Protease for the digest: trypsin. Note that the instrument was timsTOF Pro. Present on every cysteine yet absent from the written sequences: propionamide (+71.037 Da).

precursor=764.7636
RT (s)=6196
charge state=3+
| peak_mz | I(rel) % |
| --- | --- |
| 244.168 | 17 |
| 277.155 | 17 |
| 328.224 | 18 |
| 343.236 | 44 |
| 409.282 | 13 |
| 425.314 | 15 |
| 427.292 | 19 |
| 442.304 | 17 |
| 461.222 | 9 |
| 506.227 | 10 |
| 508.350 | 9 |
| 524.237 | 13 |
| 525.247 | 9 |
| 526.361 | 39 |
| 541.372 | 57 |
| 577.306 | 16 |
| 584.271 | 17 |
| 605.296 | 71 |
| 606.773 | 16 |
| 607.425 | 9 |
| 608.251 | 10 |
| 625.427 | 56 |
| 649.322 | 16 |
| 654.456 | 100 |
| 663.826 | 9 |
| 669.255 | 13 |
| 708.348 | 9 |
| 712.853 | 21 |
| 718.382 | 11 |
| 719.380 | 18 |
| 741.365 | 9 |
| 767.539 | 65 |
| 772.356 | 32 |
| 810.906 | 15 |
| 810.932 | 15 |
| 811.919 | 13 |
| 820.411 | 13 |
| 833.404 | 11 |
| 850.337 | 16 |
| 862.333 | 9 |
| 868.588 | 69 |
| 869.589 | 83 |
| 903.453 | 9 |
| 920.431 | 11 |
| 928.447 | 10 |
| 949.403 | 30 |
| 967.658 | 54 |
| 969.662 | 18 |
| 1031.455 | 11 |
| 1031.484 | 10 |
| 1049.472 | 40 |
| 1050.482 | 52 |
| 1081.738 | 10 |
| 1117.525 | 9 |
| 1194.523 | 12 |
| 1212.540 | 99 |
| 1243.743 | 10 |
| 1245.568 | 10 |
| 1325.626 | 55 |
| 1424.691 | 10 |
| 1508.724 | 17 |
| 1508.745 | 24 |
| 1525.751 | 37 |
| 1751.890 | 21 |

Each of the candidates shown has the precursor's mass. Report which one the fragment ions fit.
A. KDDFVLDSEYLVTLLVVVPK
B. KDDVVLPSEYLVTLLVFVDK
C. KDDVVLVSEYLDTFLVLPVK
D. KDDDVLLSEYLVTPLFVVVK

A (KDDFVLDSEYLVTLLVVVPK).

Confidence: 99%
Fragment matches:
| m/z | ion |
|---|---|
| 244.168 | y2+ |
| 277.155 | internal YL |
| 328.224 | internal TLL |
| 343.236 | y3+ |
| 425.314 | internal LLVV |
| 427.292 | internal LVTL |
| 442.304 | y4+ |
| 506.227 | b4+ |
| 525.247 | b9++ |
| 541.372 | y5+ |
| 605.296 | b5+ |
| 606.773 | b10++ |
| 654.456 | y6+ |
| 712.853 | b12++ |
| 718.382 | b6+ |
| 767.539 | y7+ |
| 810.906 | b14-H2O++ |
| 833.404 | b7+ |
| 868.588 | y8+ |
| 920.431 | b8+ |
| 967.658 | y9+ |
| 1031.455 | b9-H2O+ |
| 1049.472 | b9+ |
| 1050.482 | b9+ iso1 |
| 1194.523 | b10-H2O+ |
| 1212.540 | b10+ |
| 1325.626 | b11+ |
| 1424.691 | b12+ |
| 1508.724 | b13-NH3+ |
| 1525.751 | b13+ |
| 1751.890 | b15+ |